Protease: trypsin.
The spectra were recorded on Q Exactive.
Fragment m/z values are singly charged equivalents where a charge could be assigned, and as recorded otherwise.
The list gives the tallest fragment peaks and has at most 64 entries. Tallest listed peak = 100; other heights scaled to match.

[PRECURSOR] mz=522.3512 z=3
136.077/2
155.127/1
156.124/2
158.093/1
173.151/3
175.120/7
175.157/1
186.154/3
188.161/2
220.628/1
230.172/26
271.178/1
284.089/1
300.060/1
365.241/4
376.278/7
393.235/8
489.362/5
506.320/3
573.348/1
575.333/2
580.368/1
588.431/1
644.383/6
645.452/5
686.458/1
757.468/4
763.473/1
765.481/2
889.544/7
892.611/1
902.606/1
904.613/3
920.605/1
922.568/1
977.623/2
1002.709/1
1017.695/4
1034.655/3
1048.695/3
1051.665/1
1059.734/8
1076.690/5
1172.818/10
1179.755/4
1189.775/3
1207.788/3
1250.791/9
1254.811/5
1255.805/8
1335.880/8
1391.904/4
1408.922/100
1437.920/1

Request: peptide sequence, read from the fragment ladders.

Since the precursor at m/z 522.3512 has charge 3+, its neutral mass is 1564.032 Da.

We read the y series from the C-terminus, starting from water plus a proton (19.018):
y1 376.278: +357.260 = K(+229.16)
y2 489.362: +113.084 = L/I
y3 588.431: +99.069 = V
y4 645.452: +57.021 = G
y5 1002.709: +357.257 = K(+229.16)
y6 1059.734: +57.025 = G
y7 1172.818: +113.084 = L/I
Delta (MH+ - last y): 392.22 = Y with the terminal +229.16

Reading from the N-terminal end, the b series starts at a proton (1.007):
b1 393.235: +392.228 = Y with the terminal +229.16
b2 506.320: +113.085 = L/I
b4 920.605: +414.285 = tentatively G + K(+229.16), order unknown
b5 977.623: +57.018 = G
b6 1076.690: +99.067 = V
b7 1189.775: +113.085 = L/I
From the last b ion to the whole peptide (MH+, less water): 357.25 = K(+229.16)

(tmt)-YLGK(tmt)GVLK(tmt) matches; calculated mass 1564.032 Da. Note that the steps do not separate L from I.

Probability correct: 99%
Interpreted peaks: 136.077 = immonium Y | 230.172 = whole tag | 365.241 = a1 | 376.278 = y1 | 393.235 = b1 | 489.362 = y2 | 506.320 = b2 | 588.431 = y3 | 645.452 = y4 | 892.611 = a4 | 920.605 = b4 | 977.623 = b5 | 1002.709 = y5 | 1048.695 = a6 | 1059.734 = y6 | 1076.690 = b6 | 1172.818 = y7 | 1189.775 = b7